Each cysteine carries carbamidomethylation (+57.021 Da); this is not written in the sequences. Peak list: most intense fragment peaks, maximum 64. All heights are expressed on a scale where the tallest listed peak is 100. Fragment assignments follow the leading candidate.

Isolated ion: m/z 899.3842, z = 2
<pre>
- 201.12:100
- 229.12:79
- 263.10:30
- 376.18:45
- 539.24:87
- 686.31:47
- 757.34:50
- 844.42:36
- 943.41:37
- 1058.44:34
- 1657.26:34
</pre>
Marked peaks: 539.24 -> y4 | 686.31 -> y5 | 757.34 -> y6 | 943.41 -> y8 | 229.12 -> b2 | 376.18 -> b3 | 201.12 -> a2 | 263.10 -> int. FD
Likeliest peptide: VEFDSYNGEAFYNDK, 90%
Elemental formula: C81H108N18O29 | Error: +0.5 ppm | Cleavages seen: 6 of 14 | Observed mass: 1796.754 Da | Order taken from the database: V1-E2, D4-N7, G8-E9, Y12-K15

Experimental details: Species listed for the study: Streptococcus pneumoniae TIGR4 and Streptococcus pneumoniae D39. The digestion used trypsin. Instrument for these spectra: Q Exactive HF.